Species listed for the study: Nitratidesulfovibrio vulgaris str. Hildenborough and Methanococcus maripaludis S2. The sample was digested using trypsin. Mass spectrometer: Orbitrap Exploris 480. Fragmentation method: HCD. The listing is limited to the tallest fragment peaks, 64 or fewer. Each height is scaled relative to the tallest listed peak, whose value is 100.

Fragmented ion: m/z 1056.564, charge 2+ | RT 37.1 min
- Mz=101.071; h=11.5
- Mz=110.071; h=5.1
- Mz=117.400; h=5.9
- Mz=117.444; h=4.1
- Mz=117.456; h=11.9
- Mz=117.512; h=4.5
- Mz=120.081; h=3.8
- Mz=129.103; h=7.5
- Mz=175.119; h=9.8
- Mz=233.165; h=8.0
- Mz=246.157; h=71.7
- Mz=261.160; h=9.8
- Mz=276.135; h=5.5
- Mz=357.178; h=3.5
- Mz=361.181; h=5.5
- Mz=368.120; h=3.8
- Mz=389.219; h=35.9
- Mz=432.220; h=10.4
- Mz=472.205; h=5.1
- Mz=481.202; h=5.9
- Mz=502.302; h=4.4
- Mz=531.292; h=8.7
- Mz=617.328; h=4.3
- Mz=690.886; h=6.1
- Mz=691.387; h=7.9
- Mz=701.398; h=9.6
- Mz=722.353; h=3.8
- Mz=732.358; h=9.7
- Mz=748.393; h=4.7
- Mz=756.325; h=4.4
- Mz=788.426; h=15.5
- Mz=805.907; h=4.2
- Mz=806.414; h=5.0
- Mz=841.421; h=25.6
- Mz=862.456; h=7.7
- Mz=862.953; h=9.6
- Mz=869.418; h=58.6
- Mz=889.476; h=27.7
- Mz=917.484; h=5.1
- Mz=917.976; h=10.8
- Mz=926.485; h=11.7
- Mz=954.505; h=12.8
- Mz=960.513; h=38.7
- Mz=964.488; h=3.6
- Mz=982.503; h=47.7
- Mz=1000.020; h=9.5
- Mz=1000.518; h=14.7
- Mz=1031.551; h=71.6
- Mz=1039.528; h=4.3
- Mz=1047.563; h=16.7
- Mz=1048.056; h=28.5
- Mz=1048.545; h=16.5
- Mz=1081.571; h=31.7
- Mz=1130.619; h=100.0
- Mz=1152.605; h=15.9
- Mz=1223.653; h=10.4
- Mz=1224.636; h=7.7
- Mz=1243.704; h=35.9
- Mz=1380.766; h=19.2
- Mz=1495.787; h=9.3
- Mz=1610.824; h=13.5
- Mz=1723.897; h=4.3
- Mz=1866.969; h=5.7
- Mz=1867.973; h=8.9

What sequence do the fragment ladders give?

Precursor record: m/z 1056.564 | charge 2+ | neutral mass 2111.113 Da.

With water plus a proton (19.018) as the starting point, the y ladder from the C-terminus reads:
y1 175.119: +156.101 = R
y2 246.157: +71.038 = A
y3 361.181: +115.024 = D
y4 432.220: +71.039 = A
y5 531.292: +99.072 = V
y7 701.398: +170.106 = a gap consistent with A + V, or G + L/I
y8 788.426: +87.028 = S
y9 889.476: +101.050 = T
y10 960.513: +71.037 = A
y11 1031.551: +71.038 = A
y12 1130.619: +99.068 = V
y13 1243.704: +113.085 = L/I
y14 1380.766: +137.062 = H
y15 1495.787: +115.021 = D
y16 1610.824: +115.037 = D
y17 1723.897: +113.073 = L/I
How far from the last y ion to MH+? 388.22 = an unread stretch

b series, read from the N-terminus, starting from a proton (1.007):
b2 261.160: +260.153 = a gap consistent with F + L/I
b3 389.219: +128.059 = Q
b4 502.302: +113.083 = L/I
b5 617.328: +115.026 = D
b6 732.358: +115.030 = D
b7 869.418: +137.060 = H
b8 982.503: +113.085 = L/I
b9 1081.571: +99.068 = V
b10 1152.605: +71.034 = A
b11 1223.653: +71.048 = A
b? 1866.969: +643.316 = an unread stretch
Taking water and the last b ion from MH+ leaves 227.14 = a gap consistent with A + R, or L/I + N, or Q + V

These steps get as far as [260.153]QLDDHLVAATS[170.106]VADAR, leaving the gaps open. Mass does not tell L from I, so L stands for either.

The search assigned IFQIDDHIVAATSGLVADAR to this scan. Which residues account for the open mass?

260.153: IF, 260.152 by calculation
170.106: GL, 170.106 by calculation
The peptide's calculated mass is 2111.101 Da.

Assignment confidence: 99%
Peak assignments: 101.071 is immonium Q | 110.071 is immonium H | 120.081 is immonium F | 175.119 is y1 | 233.165 is a2 | 246.157 is y2 | 261.160 is b2 | 276.135 is internal FQ | 357.178 is internal QID | 361.181 is y3 | 368.120 is internal DDH | 389.219 is b3 | 432.220 is y4 | 472.205 is internal QIDD | 481.202 is internal IDDH | 502.302 is b4 | 531.292 is y5 | 617.328 is b5 | 690.886 is y14^2 | 691.387 is y14^2 M+1 | 701.398 is y7 | 732.358 is b6 | 748.393 is y15^2 | 788.426 is y8 | 805.907 is y16^2 | 806.414 is y16^2 M+1 | 841.421 is a7 | 862.456 is y17^2 | 862.953 is y17^2 M+1 | 869.418 is b7 | 889.476 is y9 | 917.484 is y18-H2O^2 | 917.976 is y18-NH3^2 | 926.485 is y18^2 | 954.505 is a8 | 960.513 is y10 | 964.488 is b8-H2O | 982.503 is b8 | 1000.020 is y19^2 | 1000.518 is y19^2 M+1 | 1031.551 is y11 | 1047.563 is prec-H2O^2 | 1048.056 is prec-NH3^2 | 1081.571 is b9 | 1130.619 is y12 | 1152.605 is b10 | 1223.653 is b11 | 1243.704 is y13 | 1380.766 is y14 | 1495.787 is y15 | 1610.824 is y16 | 1723.897 is y17 | 1866.969 is b18 | 1867.973 is b18 M+1